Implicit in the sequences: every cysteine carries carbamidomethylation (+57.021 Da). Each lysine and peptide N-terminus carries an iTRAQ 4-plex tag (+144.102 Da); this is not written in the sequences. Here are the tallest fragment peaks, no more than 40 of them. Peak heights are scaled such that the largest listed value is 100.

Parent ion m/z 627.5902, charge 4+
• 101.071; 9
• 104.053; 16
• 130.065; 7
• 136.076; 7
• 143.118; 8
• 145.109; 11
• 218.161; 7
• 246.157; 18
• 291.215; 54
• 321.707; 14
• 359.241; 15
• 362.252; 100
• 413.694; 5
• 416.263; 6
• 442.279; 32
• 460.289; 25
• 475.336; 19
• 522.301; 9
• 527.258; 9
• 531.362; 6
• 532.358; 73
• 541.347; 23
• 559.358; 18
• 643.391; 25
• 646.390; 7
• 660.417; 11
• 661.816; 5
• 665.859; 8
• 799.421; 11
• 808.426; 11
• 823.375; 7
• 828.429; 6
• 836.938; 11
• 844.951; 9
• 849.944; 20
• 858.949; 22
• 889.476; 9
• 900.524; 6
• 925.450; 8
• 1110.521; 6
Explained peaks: 291.215 -> y1+, 362.252 -> y2+, 475.336 -> y3+, 532.358 -> y4+, 660.417 -> y5+, 246.157 -> b1+, 359.241 -> b2+, 460.289 -> b3+, 559.358 -> b4+, 646.390 -> b5+, 889.476 -> b7+, 665.859 -> b11++, 808.426 -> b14++, 858.949 -> b15++, 643.391 -> y5-NH3+, 442.279 -> b3-H2O+, 541.347 -> b4-H2O+, 799.421 -> b14-H2O++, 849.944 -> b15-H2O++, 218.161 -> a1+, 531.362 -> a4+, 101.071 -> imm(Q), 104.053 -> imm(M), 145.109 -> cleaved tag
ID: TITVSQDEGVRPSTTMQGLAK
Conf.: 0.99
Share of listed intensity explained: 82% | Bonds covered: 14 of 20 | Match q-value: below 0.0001 | Precursor neutral mass: 2506.332 Da | Residues whose order the peaks leave open: Q6-D7, E8-R11, P12-T14

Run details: The analysed material came from Mus musculus. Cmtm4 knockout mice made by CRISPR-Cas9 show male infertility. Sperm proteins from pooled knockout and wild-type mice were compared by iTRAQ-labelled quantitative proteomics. Sample conditions: material: sperm; itraq mix: Cmtm4 knockout and wild type. Protease: trypsin. The instrument used was Q Exactive.